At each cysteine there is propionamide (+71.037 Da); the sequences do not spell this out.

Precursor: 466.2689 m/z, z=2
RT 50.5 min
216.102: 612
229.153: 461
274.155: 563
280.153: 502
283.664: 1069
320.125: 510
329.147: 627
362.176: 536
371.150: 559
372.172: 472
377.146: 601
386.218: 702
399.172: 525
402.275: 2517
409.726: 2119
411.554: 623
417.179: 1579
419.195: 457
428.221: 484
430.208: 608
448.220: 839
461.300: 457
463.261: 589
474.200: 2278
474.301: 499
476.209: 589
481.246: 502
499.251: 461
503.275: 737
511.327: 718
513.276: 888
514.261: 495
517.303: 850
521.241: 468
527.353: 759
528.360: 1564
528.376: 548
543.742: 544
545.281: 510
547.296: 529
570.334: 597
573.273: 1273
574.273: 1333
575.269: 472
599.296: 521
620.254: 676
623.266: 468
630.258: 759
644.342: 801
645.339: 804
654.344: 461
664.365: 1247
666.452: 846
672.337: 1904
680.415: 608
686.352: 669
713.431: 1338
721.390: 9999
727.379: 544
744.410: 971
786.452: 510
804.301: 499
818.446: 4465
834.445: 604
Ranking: {"IPGFDGVVK": "99%"}
Modifications: none
Mass error: +6.2 ppm
Intensity explained: 46%
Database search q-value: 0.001
Protein: Propionyl-CoA carboxylase alpha chain, mitochondrial (PCCA, P05165)
Species: Homo sapiens
Observed mass: 930.523 Da
Specificity: one end was not made by the enzyme
Annotation:
m/z 229.153: y2-NH3
m/z 320.125: internal GFD
m/z 377.146: internal GFDG
m/z 402.275: y4
m/z 409.726: y8²⁺
m/z 417.179: internal PGFD
m/z 419.195: internal FDGV
m/z 474.200: internal PGFDG
m/z 517.303: y5
m/z 573.273: internal PGFDGV
m/z 664.365: y6
m/z 686.352: b7
m/z 721.390: y7
m/z 818.446: y8

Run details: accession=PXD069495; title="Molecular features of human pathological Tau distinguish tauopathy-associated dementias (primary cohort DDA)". Species: Homo sapiens. Sample conditions: material: cerebral cortex; clinical group: chronic traumatic encephalopathy; extract: sarkosyl-insoluble fraction. Digestion of the proteins employed trypsin. Acquisition instrument: timsTOF Pro.